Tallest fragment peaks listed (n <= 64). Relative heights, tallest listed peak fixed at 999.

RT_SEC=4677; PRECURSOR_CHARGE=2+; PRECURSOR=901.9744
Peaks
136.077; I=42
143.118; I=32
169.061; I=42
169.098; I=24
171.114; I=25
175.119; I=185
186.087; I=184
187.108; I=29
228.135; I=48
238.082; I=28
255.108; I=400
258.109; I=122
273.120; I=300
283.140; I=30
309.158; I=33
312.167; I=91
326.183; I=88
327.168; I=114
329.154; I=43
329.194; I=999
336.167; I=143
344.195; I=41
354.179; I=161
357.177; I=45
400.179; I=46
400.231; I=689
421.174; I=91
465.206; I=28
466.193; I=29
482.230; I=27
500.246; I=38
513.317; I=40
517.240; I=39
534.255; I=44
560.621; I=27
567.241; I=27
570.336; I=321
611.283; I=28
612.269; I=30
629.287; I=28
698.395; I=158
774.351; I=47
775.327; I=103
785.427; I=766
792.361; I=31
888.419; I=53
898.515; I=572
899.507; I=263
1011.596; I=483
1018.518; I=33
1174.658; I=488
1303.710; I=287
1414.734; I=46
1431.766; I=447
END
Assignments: y1 +R (175.12), y3 +PG (329.19), y4 +A (400.23), y5 +I (513.32), y6 +G (570.34), y7 +Q (698.40), y8 +S (785.43), y9 +I (898.52), y10 +L (1011.60), y11 +Y (1174.66), y12 +E (1303.71), y13 +Q (1431.77), b2 +AN (186.09), b3 +S (273.12), b5 +VQ (500.25), b6 +E (629.29), b9 +YLI (1018.52), y3-NH3 (312.17), y13-NH3 (1414.73), b2-NH3 (169.06), b3-H2O (255.11), b4-H2O (354.18), b6-H2O (611.28), b6-NH3 (612.27), b7-NH3 (775.33), b8-NH3 (888.42), int GI-CO (143.12), int AP (169.10), int GI (171.11), int SV (187.11), int VQ (228.14), int QE (258.11), int VQE (357.18), int QEY (421.17), int QEYL (534.26), Imm-Y (136.08)
Ranked matches: {"ANSVQEYLISQGIAPGR": "99%"}
Modifications: none
Molecular formula: C78H127N23O26
Matched intensity: 87%
Cleavages seen: 14 of 16
Protein's organism: Paracoccus denitrificans

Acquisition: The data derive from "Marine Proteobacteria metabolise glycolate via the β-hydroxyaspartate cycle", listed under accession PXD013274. Sample from Paracoccus denitrificans PD1222. The sample: strain: PD1222; material: cells; time: mid-exponential phase; extract: SDS lysate, tryptic peptides (SP3). Digestion protease: trypsin. The instrument in this experiment was Q Exactive.